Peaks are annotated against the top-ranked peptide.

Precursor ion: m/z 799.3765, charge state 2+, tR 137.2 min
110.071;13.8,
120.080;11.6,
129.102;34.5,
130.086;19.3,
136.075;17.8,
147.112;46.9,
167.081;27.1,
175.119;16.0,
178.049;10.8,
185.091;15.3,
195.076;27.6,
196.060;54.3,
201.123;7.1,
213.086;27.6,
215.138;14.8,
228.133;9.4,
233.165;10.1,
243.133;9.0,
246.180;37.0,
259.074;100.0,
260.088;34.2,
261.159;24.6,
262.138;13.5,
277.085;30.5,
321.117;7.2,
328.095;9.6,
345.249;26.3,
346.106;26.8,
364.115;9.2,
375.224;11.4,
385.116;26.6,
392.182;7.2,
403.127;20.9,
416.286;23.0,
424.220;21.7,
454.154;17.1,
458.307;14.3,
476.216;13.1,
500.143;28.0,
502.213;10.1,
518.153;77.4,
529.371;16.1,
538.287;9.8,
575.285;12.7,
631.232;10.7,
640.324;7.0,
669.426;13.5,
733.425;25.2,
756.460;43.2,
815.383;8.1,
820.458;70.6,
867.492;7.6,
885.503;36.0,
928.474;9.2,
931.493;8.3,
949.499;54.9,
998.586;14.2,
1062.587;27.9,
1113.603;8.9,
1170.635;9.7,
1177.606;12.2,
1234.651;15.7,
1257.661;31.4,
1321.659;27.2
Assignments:
y1 +K 147.112
y2 +V 246.180
y3 +V 345.249
y4 +A 416.286
y5 +L 529.371
y7 +GM[Oxidation] 733.425
y8 +S 820.458
y9 +E 949.499
y10 +L 1062.587
y11 +D 1177.606
y13 +SG 1321.659
b2 +EM[Oxidation] 277.085
b3 +S 364.115
y1-H2O 129.102
y1-NH3 130.086
y7-CH4SO 669.426
y8-CH4SO 756.460
y9-CH4SO 885.503
y9-H2O 931.493
y10-CH4SO 998.586
y12-CH4SO 1170.635
y13-CH4SO 1257.661
b2-CH4SO 213.086
b2-H2O 259.074
b3-H2O 346.106
b4-H2O 403.127
b5-H2O 518.153
b6-H2O 631.232
int. LE-CO 215.138
int. LE 243.133
int. SGD 260.088
ID: EM[Oxidation]SGDLESGM[Oxidation]LAVVK
Conf.: near certain
Other possibilities: nothing close
Calculated monoisotopic mass: 1596.7375 Da | Precursor mass error: +0.6 ppm | Bond coverage: 12 of 14 | Measured neutral mass: 1596.738 Da

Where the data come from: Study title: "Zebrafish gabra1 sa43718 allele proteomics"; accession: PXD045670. The specimen is from Danio rerio. The sample: material: whole brain homogenate. The protein sample was treated with trypsin for digestion. The data come from Q Exactive.